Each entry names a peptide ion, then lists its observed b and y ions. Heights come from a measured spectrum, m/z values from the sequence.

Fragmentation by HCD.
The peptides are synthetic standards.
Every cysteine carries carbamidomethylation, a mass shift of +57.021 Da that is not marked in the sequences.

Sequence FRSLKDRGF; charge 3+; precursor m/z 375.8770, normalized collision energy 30
m/z:166.086 rel_int:30 label:y(1) / m/z:196.108 rel_int:30 label:b(3)++ / m/z:223.108 rel_int:20 label:y(2) / m/z:304.177 rel_int:180 label:b(2) / m/z:311.669 rel_int:70 label:y(5)++ / m/z:368.211 rel_int:20 label:y(6)++ / m/z:374.211 rel_int:20 label:b(6)++ / m/z:379.209 rel_int:210 label:y(3) / m/z:391.209 rel_int:470 label:b(3) / m/z:411.727 rel_int:30 label:y(7)++ /
m/z:452.262 rel_int:20 label:b(7)++ / m/z:480.772 rel_int:50 label:b(8)++ / m/z:489.778 rel_int:500 label:y(8)++ / m/z:494.236 rel_int:999 label:y(4) / m/z:504.293 rel_int:290 label:b(4) / m/z:622.331 rel_int:330 label:y(5) / m/z:747.415 rel_int:20 label:b(6)

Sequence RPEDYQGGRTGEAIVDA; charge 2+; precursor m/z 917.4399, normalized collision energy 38
m/z:205.082 rel_int:110 label:y(2) / m/z:254.161 rel_int:220 label:b(2) / m/z:304.150 rel_int:40 label:y(3) / m/z:383.204 rel_int:190 label:b(3) / m/z:498.231 rel_int:999 label:b(4) / m/z:530.252 rel_int:140 label:b(9)++ / m/z:580.776 rel_int:30 label:b(10)++ / m/z:609.286 rel_int:40 label:b(11)++ / m/z:661.294 rel_int:70 label:b(5) / m/z:673.808 rel_int:310 label:b(12)++ /
m/z:709.326 rel_int:150 label:b(13)++ / m/z:765.868 rel_int:110 label:b(14)++ / m/z:789.353 rel_int:160 label:b(6) / m/z:815.403 rel_int:130 label:b(15)++ / m/z:846.374 rel_int:70 label:b(7) / m/z:872.916 rel_int:859 label:b(16)++ / m/z:903.396 rel_int:120 label:b(8) / m/z:988.506 rel_int:30 label:y(10) / m/z:1045.527 rel_int:60 label:y(11) / m/z:1173.586 rel_int:40 label:y(12) /
m/z:1336.649 rel_int:350 label:y(13) / m/z:1346.608 rel_int:30 label:b(12) / m/z:1451.676 rel_int:70 label:y(14) / m/z:1580.719 rel_int:50 label:y(15) / m/z:1677.771 rel_int:90 label:y(16)

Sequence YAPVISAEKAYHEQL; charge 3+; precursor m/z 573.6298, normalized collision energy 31
m/z:132.102 rel_int:127 label:y(1) / m/z:235.108 rel_int:577 label:b(2) / m/z:260.160 rel_int:113 label:y(2) / m/z:389.203 rel_int:70 label:y(3) / m/z:444.732 rel_int:28 label:y(7)++ / m/z:480.263 rel_int:28 label:b(9)++ / m/z:526.262 rel_int:155 label:y(4) / m/z:544.772 rel_int:42 label:y(9)++ / m/z:588.288 rel_int:239 label:y(10)++ / m/z:644.830 rel_int:661 label:y(11)++ /
m/z:689.325 rel_int:84 label:y(5) / m/z:694.364 rel_int:239 label:y(12)++ / m/z:742.891 rel_int:999 label:y(13)++ / m/z:760.362 rel_int:113 label:y(6) / m/z:778.409 rel_int:113 label:y(14)++ / m/z:888.457 rel_int:70 label:y(7) / m/z:959.520 rel_int:42 label:b(9) / m/z:1017.500 rel_int:56 label:y(8) / m/z:1088.537 rel_int:70 label:y(9) / m/z:1175.569 rel_int:183 label:y(10) /
m/z:1288.653 rel_int:99 label:y(11)